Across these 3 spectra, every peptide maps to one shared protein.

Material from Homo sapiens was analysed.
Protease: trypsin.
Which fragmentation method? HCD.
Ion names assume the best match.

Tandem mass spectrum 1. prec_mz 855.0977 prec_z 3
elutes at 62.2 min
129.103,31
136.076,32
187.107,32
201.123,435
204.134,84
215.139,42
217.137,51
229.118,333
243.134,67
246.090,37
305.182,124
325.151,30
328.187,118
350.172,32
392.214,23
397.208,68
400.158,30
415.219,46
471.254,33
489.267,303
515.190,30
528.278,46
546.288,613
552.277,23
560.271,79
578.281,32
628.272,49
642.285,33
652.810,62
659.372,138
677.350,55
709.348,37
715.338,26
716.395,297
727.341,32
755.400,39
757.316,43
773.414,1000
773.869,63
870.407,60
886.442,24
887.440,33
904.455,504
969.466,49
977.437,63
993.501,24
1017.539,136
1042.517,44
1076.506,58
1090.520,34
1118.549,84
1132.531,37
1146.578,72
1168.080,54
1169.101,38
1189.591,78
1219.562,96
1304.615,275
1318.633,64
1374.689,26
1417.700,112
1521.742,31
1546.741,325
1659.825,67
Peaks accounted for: y1-H2O at 129.103 | Imm-Y at 136.076 | y2-NH3 at 187.107 | a2 at 201.123 | y2 at 204.134 | internal IE-CO at 215.139 | b2 at 229.118 | internal IE at 243.134 | internal MGG at 246.090 | y3 at 305.182 | b3 at 328.187 | internal VSY at 350.172 | y4 at 392.214 | b4-H2O at 397.208 | internal DHF at 400.158 | b4 at 415.219 | y5-H2O at 471.254 | y5 at 489.267 | internal DHFD at 515.190 | y6-H2O at 528.278 | y6 at 546.288 | b5-H2O at 560.271 | b5 at 578.281 | b11^2 at 652.810 | y7 at 659.372 | b6 at 677.350 | b12^2 at 709.348 | y8 at 716.395 | y9-H2O at 755.400 | y9 at 773.414 | b13^2 at 773.869 | y10-H2O at 886.442 | y10 at 904.455 | y19^2 at 993.501 | y11 at 1017.539 | b9 at 1042.517 | y21^2 at 1118.549 | y12 at 1146.578 | y22^2 at 1168.080 | b10 at 1189.591 | b11 at 1304.615 | y14 at 1374.689 | b12 at 1417.700 | b13 at 1546.741 | b14 at 1659.825
Interpretation: DIVSYVIDHFDIEIMGGLGPSTGK, firm

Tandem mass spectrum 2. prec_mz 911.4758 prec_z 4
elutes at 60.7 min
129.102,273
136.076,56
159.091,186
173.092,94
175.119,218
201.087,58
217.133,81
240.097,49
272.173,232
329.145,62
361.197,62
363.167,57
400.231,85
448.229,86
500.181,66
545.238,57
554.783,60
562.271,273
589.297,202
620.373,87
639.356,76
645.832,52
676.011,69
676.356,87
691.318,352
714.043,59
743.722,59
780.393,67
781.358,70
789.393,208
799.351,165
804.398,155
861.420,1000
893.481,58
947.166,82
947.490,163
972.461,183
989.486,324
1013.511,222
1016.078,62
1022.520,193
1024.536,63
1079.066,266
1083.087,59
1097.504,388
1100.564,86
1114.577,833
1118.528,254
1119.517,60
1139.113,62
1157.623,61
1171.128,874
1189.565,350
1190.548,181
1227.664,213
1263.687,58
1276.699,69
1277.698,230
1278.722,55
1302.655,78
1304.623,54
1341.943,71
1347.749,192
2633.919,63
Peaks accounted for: Imm-Y at 136.076 | Imm-W at 159.091 | internal AE-CO at 173.092 | y1 at 175.119 | internal AE at 201.087 | internal AEQ at 329.145 | y2 at 361.197 | y3 at 448.229 | y4-NH3 at 545.238 | b9^2 at 554.783 | y4 at 562.271 | b10-H2O^2 at 589.297 | b11-H2O^2 at 645.832 | y5 at 691.318 | b6-H2O at 781.358 | b6 at 799.351 | y6 at 804.398 | y7 at 861.420 | b25^3 at 947.166 | y8-NH3 at 972.461 | y8 at 989.486 | b17-H2O^2 at 1013.511 | b17^2 at 1022.520 | b18^2 at 1079.066 | b19^2 at 1114.577 | y9 at 1118.528 | b20^2 at 1171.128 | y10 at 1189.565 | b21^2 at 1227.664 | y11 at 1302.655
Interpretation: M[Oxidation]YHHTIPVISLYSLRESLALIAEQGLENSWR, firm

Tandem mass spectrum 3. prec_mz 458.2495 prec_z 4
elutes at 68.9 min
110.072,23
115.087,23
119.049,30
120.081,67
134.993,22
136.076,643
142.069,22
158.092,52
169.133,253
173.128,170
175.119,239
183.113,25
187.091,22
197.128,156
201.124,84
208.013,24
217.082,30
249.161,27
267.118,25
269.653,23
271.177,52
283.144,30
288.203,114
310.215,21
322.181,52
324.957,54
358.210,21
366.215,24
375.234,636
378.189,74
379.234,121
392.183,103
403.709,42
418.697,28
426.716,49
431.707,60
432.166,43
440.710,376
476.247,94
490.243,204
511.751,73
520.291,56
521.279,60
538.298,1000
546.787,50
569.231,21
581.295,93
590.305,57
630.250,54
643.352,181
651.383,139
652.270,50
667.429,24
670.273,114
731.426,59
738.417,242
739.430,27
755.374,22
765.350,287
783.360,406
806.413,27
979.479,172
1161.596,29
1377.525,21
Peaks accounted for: Imm-H at 110.072 | Imm-Y at 136.076 | y1-NH3 at 158.092 | internal PV-CO at 169.133 | internal IS-CO at 173.128 | y1 at 175.119 | internal IS-H2O at 183.113 | internal PV at 197.128 | internal IS at 201.124 | a2 at 267.118 | y4^2 at 269.653 | y2-NH3 at 271.177 | y2 at 288.203 | internal IPV at 310.215 | y3-NH3 at 358.210 | y3 at 375.234 | b6^2 at 392.183 | b7-H2O^2 at 431.707 | b3 at 432.166 | b7^2 at 440.710 | b8^2 at 490.243 | y4-H2O at 520.291 | y4 at 538.298 | b9^2 at 546.787 | b4 at 569.231 | b10-H2O^2 at 581.295 | b10^2 at 590.305 | y5 at 651.383 | b5-H2O at 652.270 | b5 at 670.273 | y6 at 738.417 | b6-H2O at 765.350 | b6 at 783.360 | b8 at 979.479 | b10-H2O at 1161.596
Interpretation: MYHHTIPVISLYSLR, firm

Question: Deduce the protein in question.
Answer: Alanine--glyoxylate aminotransferase (AGXT, P21549).

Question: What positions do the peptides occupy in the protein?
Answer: MYHHTIPVISLYSLR (259-273), MYHHTIPVISLYSLRESLALIAEQGLENSWR (259-289), DIVSYVIDHFDIEIMGGLGPSTGK (334-357).

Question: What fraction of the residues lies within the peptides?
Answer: The peptides cover 55 of the 392 residues, i.e. 14%.